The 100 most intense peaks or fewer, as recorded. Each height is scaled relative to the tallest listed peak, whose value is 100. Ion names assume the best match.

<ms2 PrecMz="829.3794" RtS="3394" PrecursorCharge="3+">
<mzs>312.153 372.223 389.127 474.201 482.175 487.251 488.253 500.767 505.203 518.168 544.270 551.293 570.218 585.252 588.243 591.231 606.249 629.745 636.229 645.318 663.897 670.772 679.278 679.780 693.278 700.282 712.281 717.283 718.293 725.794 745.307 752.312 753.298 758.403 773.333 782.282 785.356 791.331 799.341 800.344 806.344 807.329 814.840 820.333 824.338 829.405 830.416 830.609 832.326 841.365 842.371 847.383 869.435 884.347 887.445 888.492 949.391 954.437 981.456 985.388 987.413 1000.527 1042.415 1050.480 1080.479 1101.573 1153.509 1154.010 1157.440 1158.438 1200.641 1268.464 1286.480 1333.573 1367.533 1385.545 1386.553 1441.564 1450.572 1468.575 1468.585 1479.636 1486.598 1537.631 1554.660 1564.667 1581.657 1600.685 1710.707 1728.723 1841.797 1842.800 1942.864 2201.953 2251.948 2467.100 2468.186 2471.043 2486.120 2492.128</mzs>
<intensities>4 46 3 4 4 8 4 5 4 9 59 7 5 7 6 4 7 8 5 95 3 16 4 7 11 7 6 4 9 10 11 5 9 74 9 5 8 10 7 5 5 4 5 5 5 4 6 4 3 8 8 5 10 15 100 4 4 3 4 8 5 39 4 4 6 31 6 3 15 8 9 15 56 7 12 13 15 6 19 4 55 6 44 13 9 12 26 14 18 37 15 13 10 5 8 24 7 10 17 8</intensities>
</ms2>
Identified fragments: 372.223: y4, 389.127: internal-DTGD, 487.251: y5, 488.253: y5+i, 500.767: y10^2, 505.203: b4, 544.270: y6, 551.293: y11^2, 570.218: b10-H2O^2, 588.243: b5-H2O, 606.249: b5, 645.318: y7, 693.278: b12^2, 758.403: y8, 791.331: b14-H2O^2, 869.435: y9-H2O, 884.347: b7, 887.445: y9, 985.388: b8, 1000.527: y10, 1042.415: b9, 1101.573: y11, 1157.440: b10, 1158.438: b10+i, 1200.641: y12, 1268.464: b11-H2O, 1286.480: b11, 1367.533: b12-H2O, 1385.545: b12, 1386.553: b12+i, 1468.585: b13-H2O, 1486.598: b13, 1581.657: b14-H2O, 1710.707: b15-H2O, 1728.723: b15, 1841.797: b16, 1842.800: b16+i, 1942.864: b17, 2251.948: b21-NH3, 2486.120: precursor
Proposed peptide: DKM[Oxidation]NTYDTGDEVTLEITGDPGAK
Probability: 99%
Modifications: oxidation on M3
Formula: C103H164N26O43S
Mass error: -0.1 ppm
Backbone bonds with an ion: 15 of 22
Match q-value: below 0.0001
Observed mass: 2485.116 Da
Stretches of unproven order: D1-N4, Y6-D7, P20-K23

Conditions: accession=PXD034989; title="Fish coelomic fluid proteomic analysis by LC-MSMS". The digestion used trypsin. Spectra from timsTOF Pro.